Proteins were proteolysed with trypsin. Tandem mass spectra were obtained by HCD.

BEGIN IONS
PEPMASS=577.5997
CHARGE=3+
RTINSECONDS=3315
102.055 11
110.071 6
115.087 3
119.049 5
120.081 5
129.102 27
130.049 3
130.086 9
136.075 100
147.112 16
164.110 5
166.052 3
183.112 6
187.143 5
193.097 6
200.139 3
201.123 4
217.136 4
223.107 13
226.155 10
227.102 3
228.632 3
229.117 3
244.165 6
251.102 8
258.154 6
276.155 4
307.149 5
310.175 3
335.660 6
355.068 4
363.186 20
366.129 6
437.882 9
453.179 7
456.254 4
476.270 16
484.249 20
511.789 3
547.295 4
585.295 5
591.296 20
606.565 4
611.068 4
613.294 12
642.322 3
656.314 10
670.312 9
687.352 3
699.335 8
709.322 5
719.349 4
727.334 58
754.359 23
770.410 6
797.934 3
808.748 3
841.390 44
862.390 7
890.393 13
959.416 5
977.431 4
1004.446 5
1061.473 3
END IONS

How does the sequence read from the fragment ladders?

Converting the precursor at m/z 577.5997 (3+) to neutral mass gives 1729.777 Da.

y ions: C-terminus first, starting mass water plus a proton (19.018):
y1 147.112: +128.094 = K
y2 276.155: +129.043 = E
y3 363.186: +87.031 = S
y4 476.270: +113.084 = L/I
y5 591.296: +115.026 = D
y6 754.359: +163.063 = Y
y7 841.390: +87.031 = S
y8 1004.446: +163.056 = Y
y9 1061.473: +57.027 = G
Last y -> MH+ (whole peptide): 669.31 = a stretch of undetermined residues

Reading the b ions from the N-terminus, with a proton (1.007) as the start:
b2 258.154: +257.147 = a gap that may be E + K, or R + T (this step gives no order)
b4 484.249: +226.095 = a gap that may be E + P (this step gives no order)
b5 613.294: +129.045 = E
b6 670.312: +57.018 = G
b7 727.334: +57.022 = G
b8 890.393: +163.059 = Y
b9 977.431: +87.038 = S

Putting the steps together: <gap 257.147><gap 226.095>EGGYSYDLSEK. This is not a full sequence. Mass does not tell L from I, so L stands for either.

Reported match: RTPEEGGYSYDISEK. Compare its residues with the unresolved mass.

257.147 Da is RT, whose residues add up to 257.149.
226.095 Da is PE, whose residues add up to 226.095.
Calculated mass 1729.780 Da; observed 1729.777 Da.

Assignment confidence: confident, 99%
Peaks accounted for: 136.08 = imm Y; 727.33 = b7; 841.39 = y7; 129.10 = y1-H2O; 754.36 = y6; 484.25 = b4; 591.30 = y5; 363.19 = y3; 147.11 = y1; 476.27 = y4; 223.11 = int(YS-CO); 890.39 = b8; 613.29 = b5; 102.06 = imm E; 670.31 = b6; 130.09 = y1-NH3; 251.10 = int(YS); 699.34 = a7; 366.13 = int(SYD); 335.66 = b6++; 183.11 = int(IS-H2O); 258.15 = b2; 959.42 = b9-H2O; 1004.45 = y8; 709.32 = b7-H2O; 585.30 = a5; 307.15 = b5++; 276.16 = y2; 977.43 = b9; 201.12 = int(IS); 456.25 = a4; 227.10 = int(PE); 642.32 = a6; 229.12 = int(DI); 1061.47 = y9